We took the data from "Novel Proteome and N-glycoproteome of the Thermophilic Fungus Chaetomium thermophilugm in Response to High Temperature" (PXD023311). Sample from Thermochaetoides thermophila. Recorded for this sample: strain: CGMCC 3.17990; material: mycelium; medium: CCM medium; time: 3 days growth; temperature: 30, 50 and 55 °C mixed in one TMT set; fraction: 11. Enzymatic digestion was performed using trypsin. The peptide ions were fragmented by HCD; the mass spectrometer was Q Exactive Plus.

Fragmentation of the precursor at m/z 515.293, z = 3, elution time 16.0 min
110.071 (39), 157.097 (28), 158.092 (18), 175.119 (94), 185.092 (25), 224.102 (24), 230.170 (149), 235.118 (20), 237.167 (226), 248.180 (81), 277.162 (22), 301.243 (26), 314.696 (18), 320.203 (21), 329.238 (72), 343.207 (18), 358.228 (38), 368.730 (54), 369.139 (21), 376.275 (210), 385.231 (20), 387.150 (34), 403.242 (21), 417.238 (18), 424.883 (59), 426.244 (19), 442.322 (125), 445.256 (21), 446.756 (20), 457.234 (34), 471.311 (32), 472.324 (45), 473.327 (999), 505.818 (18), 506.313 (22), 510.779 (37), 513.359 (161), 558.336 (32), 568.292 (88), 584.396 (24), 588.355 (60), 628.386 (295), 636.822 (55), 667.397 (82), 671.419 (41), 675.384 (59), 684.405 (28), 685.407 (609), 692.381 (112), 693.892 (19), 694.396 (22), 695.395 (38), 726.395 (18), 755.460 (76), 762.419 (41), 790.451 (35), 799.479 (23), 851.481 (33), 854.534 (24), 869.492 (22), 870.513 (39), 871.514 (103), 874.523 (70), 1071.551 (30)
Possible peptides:
1. (tmt)-VLADGPSSDPK(tmt) (prob. 99%)
Mods: a TMT 6/10/11-plex tag on the N-terminus and a TMT 6/10/11-plex tag on K11
Chemical formula: C62[13C]8H116N14[15N]2O22
Calculated mass: 1542.8659 Da
Backbone bonds with an ion: 10 of 10
From protein: 60S ribosomal protein L14-like protein (CTHT_0014490, G0S1R0)
Residues: 39-49
Taxon: Chaetomium thermophilum
Measured neutral mass: 1542.857 Da
Order not fixed by the main ion series: none
Peak labels:
110.071 39 unknown
157.097 28 int PS-CO
158.092 18 unknown
175.119 94 unknown
185.092 25 int PS
224.102 24 unknown
230.170 149 cleaved tag
235.118 20 unknown
237.167 226 y2++
248.180 81 unknown
277.162 22 unknown
301.243 26 a1
314.696 18 unknown
320.203 21 unknown
329.238 72 b1
343.207 18 unknown
358.228 38 unknown
368.730 54 unknown
369.139 21 unknown
376.275 210 y1
385.231 20 unknown
387.150 34 int PSSD
403.242 21 unknown
417.238 18 unknown
424.883 59 unknown
426.244 19 unknown
442.322 125 b2
445.256 21 unknown
446.756 20 unknown
457.234 34 unknown
471.311 32 unknown
472.324 45 unknown
473.327 999 y2
505.818 18 unknown
506.313 22 unknown
510.779 37 unknown
513.359 161 b3
558.336 32 unknown
568.292 88 unknown
584.396 24 unknown
588.355 60 y3
628.386 295 b4
636.822 55 unknown
667.397 82 b5-H2O
671.419 41 unknown
675.384 59 y4
684.405 28 unknown
685.407 609 b5
692.381 112 unknown
693.892 19 unknown
694.396 22 unknown
695.395 38 unknown
726.395 18 unknown
755.460 76 unknown
762.419 41 y5
790.451 35 unknown
799.479 23 unknown
851.481 33 b7-H2O
854.534 24 unknown
869.492 22 b7
870.513 39 unknown
871.514 103 unknown
874.523 70 unknown
1071.551 30 b9
Apparently also in the isolation window: (tmt)-QLLGGGVR (2+), giving y1 175.12, b2 471.31, y6 558.34, b3 584.40, y7 671.42, b6 755.46, b7 854.53